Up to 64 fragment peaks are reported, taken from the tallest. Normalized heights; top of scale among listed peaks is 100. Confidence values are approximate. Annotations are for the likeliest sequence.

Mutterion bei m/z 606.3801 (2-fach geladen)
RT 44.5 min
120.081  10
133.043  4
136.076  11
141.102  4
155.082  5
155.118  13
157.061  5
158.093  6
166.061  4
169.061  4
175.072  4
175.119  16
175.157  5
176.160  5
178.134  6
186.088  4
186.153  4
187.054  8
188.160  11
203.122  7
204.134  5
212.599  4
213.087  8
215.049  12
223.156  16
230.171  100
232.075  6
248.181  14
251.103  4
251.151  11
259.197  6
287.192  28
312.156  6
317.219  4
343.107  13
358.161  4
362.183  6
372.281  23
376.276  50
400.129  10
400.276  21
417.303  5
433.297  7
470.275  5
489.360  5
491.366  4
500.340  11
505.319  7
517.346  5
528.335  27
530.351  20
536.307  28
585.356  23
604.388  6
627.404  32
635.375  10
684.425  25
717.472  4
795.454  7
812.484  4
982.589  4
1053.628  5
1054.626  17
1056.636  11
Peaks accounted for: {"y(1)": 376.28, "y(2)": 433.30, "y(3)": 530.35, "y(4)": 627.40, "y(5)": 684.43, "y(6)": 812.48, "b(1)": 287.19, "b(2)": 400.28, "b(3)": 528.34, "b(4)": 585.36, "y(6)-NH3": 795.45, "a(1)": 259.20, "a(2)": 372.28, "a(3)": 500.34, "tag ion": 230.17}
Interpretation: (tmt)-GLQGPPGK(tmt)
Conf.: confident
Formula: C49[13C]8H96N12[15N]2O14
Precursor mass error: +1.4 ppm
Share of listed intensity explained: 51%
Bonds covered: 7 of 7

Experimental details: The origin of the sample is Mus musculus. Sample details: material: liver. Digestion enzyme: trypsin. What were the spectra measured on? Q Exactive HF.